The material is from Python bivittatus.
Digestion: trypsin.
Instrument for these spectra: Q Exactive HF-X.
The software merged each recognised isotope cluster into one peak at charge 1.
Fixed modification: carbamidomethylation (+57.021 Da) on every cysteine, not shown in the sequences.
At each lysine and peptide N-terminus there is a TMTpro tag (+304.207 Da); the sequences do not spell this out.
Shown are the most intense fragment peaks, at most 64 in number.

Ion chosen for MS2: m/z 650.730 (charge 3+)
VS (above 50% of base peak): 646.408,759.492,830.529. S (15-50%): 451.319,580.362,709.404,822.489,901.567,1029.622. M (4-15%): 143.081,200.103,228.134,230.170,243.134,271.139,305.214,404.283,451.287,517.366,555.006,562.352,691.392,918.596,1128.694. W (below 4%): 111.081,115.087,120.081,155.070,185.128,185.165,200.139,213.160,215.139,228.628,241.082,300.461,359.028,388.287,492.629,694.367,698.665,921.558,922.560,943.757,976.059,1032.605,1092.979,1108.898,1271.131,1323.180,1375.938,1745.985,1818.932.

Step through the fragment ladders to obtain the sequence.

In neutral form, the 3+ precursor at m/z 650.730 has a mass of 1949.168 Da.

y ions read from the C-terminal end; the starting point is water plus a proton (19.018):
y1 451.319: +432.301 = K(+304.21)
y2 580.362: +129.043 = E
y3 709.404: +129.042 = E
y4 822.489: +113.085 = L/I
y5 921.558: +99.069 = V
MH+ minus the last y ion: 1028.62 = residues left unassigned

b ladder, read from the N-terminal end, beginning with a proton (1.007):
b1 404.283: +403.276 = V with the terminal +304.21
b2 517.366: +113.083 = L/I
b3 646.408: +129.042 = E
b4 759.492: +113.084 = L/I
b5 830.529: +71.037 = A
b6 901.567: +71.038 = A
b7 1029.622: +128.055 = Q
b8 1128.694: +99.072 = V

The peptide that matches is VLELAAQVLEEK, with a calculated mass of 1949.169 Da. The masses do not tell L from I, so that choice is not read from the ladders.

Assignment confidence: 99%
Peak annotations:
759.49 b4
830.53 b5
646.41 b3
451.32 y1
709.40 y3
822.49 y4
580.36 y2
901.57 b6
1029.62 b7
200.10 internal AQ
404.28 b1
517.37 b2
1128.69 b8
691.39 y3-18
562.35 y2-18
243.13 internal LE
271.14 internal AAQ
305.21 tag ion
228.13 internal QV
143.08 internal AA
215.14 internal LE-28
200.14 internal QV-28
213.16 internal VL
921.56 y5
115.09 internal AA-28
185.13 internal LA
185.17 internal VL-28